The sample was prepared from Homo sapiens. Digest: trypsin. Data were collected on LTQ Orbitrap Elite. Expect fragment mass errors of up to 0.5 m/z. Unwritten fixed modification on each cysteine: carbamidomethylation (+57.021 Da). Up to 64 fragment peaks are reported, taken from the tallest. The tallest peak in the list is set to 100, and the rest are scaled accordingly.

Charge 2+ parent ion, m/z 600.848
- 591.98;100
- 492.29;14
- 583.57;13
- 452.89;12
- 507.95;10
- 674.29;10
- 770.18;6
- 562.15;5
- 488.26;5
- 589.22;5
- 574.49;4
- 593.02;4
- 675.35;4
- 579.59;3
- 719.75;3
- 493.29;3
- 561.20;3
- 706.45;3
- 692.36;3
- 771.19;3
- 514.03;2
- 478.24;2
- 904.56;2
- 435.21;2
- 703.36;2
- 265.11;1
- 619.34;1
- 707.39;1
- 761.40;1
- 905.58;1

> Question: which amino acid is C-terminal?
Lysine (K).

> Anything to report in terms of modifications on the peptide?
Yes, report a SILAC label on K12.

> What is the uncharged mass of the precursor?
Multiplying (m/z − 1.00728) by 2 gives a neutral mass of 1199.681 Da.

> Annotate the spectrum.
591.98 is p-H2O^2, 492.29 is y5, 452.89 is y9^2, 488.26 is y10^2, 493.29 is y5 13C, 706.45 is y7, 692.36 is b7-NH3, 478.24 is b5-NH3, 904.56 is y9, 435.21 is y4, 265.11 is y2, 707.39 is y7 13C, 905.58 is y9 13C

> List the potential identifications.
1) QPAPTTIGGLNK(+4), probability 99%

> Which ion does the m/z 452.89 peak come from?
The ion y9^2 accounts for m/z 452.89: the last 9 residues (PTTIGGLNK), charge 2+.